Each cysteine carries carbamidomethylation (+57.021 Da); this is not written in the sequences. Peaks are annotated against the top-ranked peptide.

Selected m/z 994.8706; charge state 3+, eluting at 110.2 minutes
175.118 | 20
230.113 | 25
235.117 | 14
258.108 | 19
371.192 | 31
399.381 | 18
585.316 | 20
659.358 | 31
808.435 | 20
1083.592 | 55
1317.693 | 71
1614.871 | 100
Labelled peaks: 230.113 = a2, 235.117 = PH internal, 258.108 = b2, 371.192 = b3, 659.358 = y12^2, 1083.592 = y10, 1317.693 = y12, 1614.871 = y15
Candidate peptides:
* QEINSPTSTVVVIPSIPHPSLNHGFLAK	60%
* other	40%

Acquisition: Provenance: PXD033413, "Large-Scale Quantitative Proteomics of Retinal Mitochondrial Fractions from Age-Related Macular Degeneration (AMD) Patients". The analysed material came from Homo sapiens. Recorded for this sample: material: retinal pigment epithelium, organelle-enriched fraction; clinical group: no AMD (Minnesota Grading System stage 1). Digested with trypsin. These spectra were measured on Orbitrap Fusion Lumos.